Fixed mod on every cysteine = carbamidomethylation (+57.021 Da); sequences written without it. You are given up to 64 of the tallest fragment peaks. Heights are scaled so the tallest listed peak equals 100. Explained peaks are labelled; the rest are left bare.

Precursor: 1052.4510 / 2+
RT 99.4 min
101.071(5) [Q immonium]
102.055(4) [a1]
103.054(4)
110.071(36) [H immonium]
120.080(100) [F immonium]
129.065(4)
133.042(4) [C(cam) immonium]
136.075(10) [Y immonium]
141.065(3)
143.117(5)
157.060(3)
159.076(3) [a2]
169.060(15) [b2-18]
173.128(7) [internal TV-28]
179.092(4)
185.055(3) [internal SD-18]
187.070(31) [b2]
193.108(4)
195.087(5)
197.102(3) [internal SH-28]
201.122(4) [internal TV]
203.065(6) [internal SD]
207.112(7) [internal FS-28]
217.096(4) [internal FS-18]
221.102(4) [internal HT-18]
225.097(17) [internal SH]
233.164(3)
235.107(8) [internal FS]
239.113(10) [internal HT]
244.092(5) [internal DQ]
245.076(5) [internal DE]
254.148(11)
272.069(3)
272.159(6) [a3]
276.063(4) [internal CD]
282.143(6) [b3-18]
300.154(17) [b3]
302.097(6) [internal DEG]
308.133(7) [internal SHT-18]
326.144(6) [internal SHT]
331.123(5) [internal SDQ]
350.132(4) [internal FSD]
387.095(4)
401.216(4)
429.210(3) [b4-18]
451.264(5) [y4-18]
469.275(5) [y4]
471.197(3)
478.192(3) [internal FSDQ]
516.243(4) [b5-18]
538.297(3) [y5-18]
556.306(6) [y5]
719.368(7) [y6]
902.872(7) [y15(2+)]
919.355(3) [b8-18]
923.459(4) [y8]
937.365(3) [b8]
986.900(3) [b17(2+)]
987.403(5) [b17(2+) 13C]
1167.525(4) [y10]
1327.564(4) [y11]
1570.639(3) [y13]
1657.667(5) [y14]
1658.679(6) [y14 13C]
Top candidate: EGIFSDQCDEGFYSHTVL
Chance of being right: 99%
Lower-ranked matches: -
Modified residues: only the fixed ones
Formula: C92H130N22O33S
Calculated monoisotopic mass: 2102.8891 Da
Precursor mass error: -0.8 ppm
Backbone bonds with an ion: 11 of 17
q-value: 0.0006

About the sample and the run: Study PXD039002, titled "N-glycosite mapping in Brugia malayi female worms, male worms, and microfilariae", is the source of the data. Sample source (organism): Brugia malayi. Conditions of this sample: material: microfilariae; time: microfilariae; treatment: PNGase F deglycosylation in 18O water; extract: total tryptic peptides (no enrichment). The sample was digested using trypsin. Mass spectrometer: Q Exactive. Fragmentation method: HCD.